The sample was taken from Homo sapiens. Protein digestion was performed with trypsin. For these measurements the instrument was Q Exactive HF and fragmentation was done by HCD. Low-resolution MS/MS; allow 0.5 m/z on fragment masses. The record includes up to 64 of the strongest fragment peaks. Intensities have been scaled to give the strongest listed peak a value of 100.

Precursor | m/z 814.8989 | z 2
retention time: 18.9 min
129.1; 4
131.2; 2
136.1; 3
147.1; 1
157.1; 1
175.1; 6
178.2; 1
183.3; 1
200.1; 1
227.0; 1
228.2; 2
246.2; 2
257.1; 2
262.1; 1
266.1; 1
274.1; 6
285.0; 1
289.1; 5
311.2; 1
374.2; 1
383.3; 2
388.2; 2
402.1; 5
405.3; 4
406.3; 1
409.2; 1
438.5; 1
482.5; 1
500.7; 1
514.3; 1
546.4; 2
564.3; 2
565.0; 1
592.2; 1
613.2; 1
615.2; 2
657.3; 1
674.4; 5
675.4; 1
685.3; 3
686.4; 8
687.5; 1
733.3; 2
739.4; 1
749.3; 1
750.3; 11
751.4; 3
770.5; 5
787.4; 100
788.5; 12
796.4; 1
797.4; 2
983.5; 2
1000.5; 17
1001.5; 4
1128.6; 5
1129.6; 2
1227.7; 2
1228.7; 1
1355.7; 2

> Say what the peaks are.
* 175.1 = y1
* 674.4 = y5
* 1000.5 = y8
* 1128.6 = y9
* 1227.7 = y10
* 274.1 = b2
* 402.1 = b3
* 750.3 = y12-NH3^2+
* 257.1 = b2-NH3
* 675.4 = y5 isotope
* 1001.5 = y8 isotope
* 1129.6 = y9 isotope
* 1228.7 = y10 isotope

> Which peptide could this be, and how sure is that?
IC[+57.0215]QVKPNDQHFSR
Certainty: 99%

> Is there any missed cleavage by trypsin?
Missed cleavages: none.

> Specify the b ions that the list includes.
b2 and b3.